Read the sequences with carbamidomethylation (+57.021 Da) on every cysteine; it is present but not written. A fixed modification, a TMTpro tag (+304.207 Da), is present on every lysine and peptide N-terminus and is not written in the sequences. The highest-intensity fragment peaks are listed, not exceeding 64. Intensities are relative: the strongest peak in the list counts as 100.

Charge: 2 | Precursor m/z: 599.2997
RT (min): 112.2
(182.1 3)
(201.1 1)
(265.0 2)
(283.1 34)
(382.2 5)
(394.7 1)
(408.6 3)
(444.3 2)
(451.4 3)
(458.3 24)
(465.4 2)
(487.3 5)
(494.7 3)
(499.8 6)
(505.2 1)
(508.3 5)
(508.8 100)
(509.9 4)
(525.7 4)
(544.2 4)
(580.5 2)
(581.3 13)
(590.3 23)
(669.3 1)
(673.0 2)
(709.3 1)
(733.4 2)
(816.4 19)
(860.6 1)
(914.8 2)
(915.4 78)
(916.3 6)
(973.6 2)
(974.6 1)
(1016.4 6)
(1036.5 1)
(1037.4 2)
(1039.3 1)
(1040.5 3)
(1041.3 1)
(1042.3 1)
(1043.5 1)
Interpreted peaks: 182.1 (y1 +Y); 283.1 (y2 +T); 382.2 (y3 +V); 816.4 (b4); 915.4 (b5 +V); 1016.4 (b6 +T); 590.3 (prec-H2O++); 916.3 (b5 13C)
Best hit: CFGFVTY, probability 98%
Modified residues: only the fixed ones; Calculated monoisotopic mass: 1196.5861 Da; Intensity explained: 46%; Backbone bonds with an ion: 3 of 6; Residues the ladder does not order: C1-F4

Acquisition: The sample was prepared from Mus musculus. The protein sample was treated with trypsin for digestion. Mass spectrometer: Orbitrap Eclipse. Fragmentation method: CID. Expect fragment mass errors of up to 0.5 m/z.